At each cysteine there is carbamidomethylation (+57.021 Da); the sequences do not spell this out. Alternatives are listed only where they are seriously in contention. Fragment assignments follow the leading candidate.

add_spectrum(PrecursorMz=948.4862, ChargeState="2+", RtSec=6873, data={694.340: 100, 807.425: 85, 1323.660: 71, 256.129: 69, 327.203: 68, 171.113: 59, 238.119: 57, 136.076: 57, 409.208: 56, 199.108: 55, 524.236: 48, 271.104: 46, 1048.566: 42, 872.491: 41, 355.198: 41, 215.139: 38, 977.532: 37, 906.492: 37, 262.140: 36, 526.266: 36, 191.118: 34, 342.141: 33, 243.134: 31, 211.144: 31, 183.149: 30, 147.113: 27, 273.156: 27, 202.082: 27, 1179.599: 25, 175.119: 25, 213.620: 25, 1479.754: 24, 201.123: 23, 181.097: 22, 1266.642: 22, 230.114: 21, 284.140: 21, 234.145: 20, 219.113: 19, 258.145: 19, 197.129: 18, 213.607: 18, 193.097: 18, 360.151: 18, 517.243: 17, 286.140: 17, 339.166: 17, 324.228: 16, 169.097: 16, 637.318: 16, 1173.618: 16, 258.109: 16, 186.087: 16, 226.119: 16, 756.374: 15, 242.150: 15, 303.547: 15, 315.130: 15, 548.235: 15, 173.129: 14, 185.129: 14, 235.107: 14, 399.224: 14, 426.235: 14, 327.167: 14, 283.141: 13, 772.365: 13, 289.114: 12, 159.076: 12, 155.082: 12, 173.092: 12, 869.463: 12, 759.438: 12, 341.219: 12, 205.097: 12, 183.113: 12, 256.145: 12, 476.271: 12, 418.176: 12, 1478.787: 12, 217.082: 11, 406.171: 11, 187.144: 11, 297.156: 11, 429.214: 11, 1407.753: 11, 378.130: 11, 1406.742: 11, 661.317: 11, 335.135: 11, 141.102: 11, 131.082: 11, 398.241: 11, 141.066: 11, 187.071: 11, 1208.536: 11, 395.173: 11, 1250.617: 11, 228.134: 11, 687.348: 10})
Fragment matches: 147.11 (y1 +K) | 262.14 (y2 +D) | 409.21 (y3 +F) | 524.24 (y4 +D) | 637.32 (y5 +L) | 694.34 (y6 +G) | 807.43 (y7 +L) | 906.49 (y8 +V) | 977.53 (y9 +A) | 1048.57 (y10 +A) | 1179.60 (y11 +M) | 1266.64 (y12 +S) | 1323.66 (y13 +G) | 1479.75 (y15 +GV) | 219.11 (b2 +AF) | 191.12 (a2) | 238.12 (int PTG-H2O) | 242.15 (int AAV) | 256.13 (int PTG) | 258.15 (int TGV) | 286.14 (int GLD) | 341.22 (int AVLG) | 355.20 (int PTGV) | 378.13 (int DFD) | 399.22 (int LGLD)
Top hit: AFPTGVGSMAAVLGLDFDK 0.99
Modified residues: none | Bond coverage: 15 of 18 | Precursor neutral mass: 1894.958 Da | Peptide ends: one end was not made by the enzyme

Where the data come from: The sample derives from Staphylococcus aureus. Experimental condition: strain: SA191REV (sequence type 239); material: cells; medium: LB. Protease for the digest: trypsin. MS/MS acquired on Q Exactive HF.